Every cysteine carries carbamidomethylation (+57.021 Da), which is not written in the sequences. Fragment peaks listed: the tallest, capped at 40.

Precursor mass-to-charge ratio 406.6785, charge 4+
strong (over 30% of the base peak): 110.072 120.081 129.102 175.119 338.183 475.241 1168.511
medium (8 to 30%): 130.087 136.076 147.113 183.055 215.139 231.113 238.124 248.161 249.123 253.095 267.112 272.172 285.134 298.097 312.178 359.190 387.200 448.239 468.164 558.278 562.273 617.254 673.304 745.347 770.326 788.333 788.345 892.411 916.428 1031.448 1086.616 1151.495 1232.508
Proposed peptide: CHSTM(+15.99)VFKDDDRP
Estimated confidence: 0.99
Alternatives: -
Precursor error: +1.9 ppm
Share of listed intensity explained: 33%
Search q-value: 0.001
Observed mass: 1622.685 Da
Order taken from the database: C1-H2, S3-V6, R12-P13
Labelled peaks: H immonium = 110.07; F immonium = 120.08; y5 = 617.25; y3 = 387.20; y6 = 745.35; b2 = 298.10; y2 = 272.17; y6+++ = 249.12; y7 = 892.41; b4-H2O = 468.16

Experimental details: The study's record names Spodoptera frugiperda and Trichoplusia ni. Sample conditions: strain: Sf21; material: cells; extract: tryptic peptides, high pH reversed-phase prefractionated; method: MaxQuant Andromeda peak list, HCD FTMS. Protease for the digest: trypsin. These are deconvoluted peaks, so an ion of higher charge, the precursor included, can appear at its 1+ m/z.